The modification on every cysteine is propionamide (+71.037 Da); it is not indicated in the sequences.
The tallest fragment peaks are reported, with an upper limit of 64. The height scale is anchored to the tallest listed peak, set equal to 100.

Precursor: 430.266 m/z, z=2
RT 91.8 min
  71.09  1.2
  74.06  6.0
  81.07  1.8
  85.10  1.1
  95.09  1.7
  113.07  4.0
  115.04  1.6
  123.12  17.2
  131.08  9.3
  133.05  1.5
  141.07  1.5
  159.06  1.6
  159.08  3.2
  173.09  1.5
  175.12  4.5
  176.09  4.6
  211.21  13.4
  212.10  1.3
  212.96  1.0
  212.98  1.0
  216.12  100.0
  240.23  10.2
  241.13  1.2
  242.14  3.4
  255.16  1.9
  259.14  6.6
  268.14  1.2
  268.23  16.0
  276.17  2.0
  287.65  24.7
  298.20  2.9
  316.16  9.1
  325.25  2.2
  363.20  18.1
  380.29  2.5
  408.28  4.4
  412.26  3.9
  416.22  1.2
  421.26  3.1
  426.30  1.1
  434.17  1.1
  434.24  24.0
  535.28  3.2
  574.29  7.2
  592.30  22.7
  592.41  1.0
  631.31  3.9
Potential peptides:
1. [+210.1984]-GGTASTR (probable, 90%)
Modified residues: myristoylation on the N-terminus | Share of listed intensity explained: 49% | Backbone bonds with an ion: 6 of 6 | Residues whose order the peaks leave open: none
Explained peaks: 175.12 y1, 276.17 y2, 363.20 y3, 434.24 y4, 535.28 y5, 268.14 y5^2+, 592.30 y6, 268.23 b1, 325.25 b2, 426.30 b3, 259.14 y2-17, 416.22 y4-18, 574.29 y6-18, 287.65 y6-18^2+, 408.28 b3-18, 240.23 a1, 421.26 precursor-18^2+, 131.08 internal GT-28, 141.07 internal GT-18, 159.08 internal GT, 173.09 internal TA, 74.06 immonium T

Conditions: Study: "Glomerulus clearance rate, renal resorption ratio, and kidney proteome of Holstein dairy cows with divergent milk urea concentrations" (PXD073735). Species of origin: Bos taurus. Experimental condition: strain: German Holstein; material: kidney cortex and medulla; medium: total mixed ration, 15% crude protein. The digestion used trypsin. Data acquired on Q Exactive HF.